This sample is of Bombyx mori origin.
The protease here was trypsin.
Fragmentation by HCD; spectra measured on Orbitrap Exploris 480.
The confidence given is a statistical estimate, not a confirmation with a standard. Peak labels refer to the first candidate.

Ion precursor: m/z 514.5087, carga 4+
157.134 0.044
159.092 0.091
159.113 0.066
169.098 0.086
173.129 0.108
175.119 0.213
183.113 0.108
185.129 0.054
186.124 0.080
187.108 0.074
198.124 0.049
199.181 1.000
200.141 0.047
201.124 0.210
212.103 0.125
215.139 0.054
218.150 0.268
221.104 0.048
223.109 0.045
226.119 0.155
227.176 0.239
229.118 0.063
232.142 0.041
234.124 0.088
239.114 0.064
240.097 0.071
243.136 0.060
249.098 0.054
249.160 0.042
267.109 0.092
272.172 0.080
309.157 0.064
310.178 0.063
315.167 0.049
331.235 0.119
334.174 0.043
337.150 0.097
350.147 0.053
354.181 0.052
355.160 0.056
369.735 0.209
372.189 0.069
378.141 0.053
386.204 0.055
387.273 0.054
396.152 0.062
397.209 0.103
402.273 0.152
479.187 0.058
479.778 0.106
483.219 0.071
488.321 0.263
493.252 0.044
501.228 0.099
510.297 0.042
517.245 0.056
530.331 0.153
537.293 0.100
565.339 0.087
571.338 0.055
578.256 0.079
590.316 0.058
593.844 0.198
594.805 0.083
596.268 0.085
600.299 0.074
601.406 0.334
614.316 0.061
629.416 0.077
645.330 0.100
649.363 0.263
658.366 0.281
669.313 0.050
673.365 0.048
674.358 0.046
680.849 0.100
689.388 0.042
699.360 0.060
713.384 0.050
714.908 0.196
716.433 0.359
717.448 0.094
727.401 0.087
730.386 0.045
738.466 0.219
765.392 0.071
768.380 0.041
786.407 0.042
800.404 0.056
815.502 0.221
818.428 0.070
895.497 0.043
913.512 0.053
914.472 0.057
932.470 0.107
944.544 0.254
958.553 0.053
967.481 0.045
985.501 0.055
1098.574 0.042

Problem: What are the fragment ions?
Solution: 175.119 (y1) | 201.124 (a2) | 229.118 (b2) | 369.735 (y6 2+) | 378.141 (int(EEH-H2O)) | 387.273 (y3) | 396.152 (int(EEH)) | 479.778 (y8 2+) | 488.321 (y4) | 537.293 (y9 2+) | 578.256 (b5-H2O) | 594.805 (y10 2+) | 596.268 (b5) | 601.406 (y5) | 645.330 (y11 2+) | 680.849 (y12 2+) | 730.386 (y13 2+) | 738.466 (y6) | 958.553 (y8)

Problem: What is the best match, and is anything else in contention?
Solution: VEEHTVATDDGYHLTVLR
Est. probability: 0.99
Could also be: none

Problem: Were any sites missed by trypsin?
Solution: No missed cleavages.

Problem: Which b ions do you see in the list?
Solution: b2 and b5.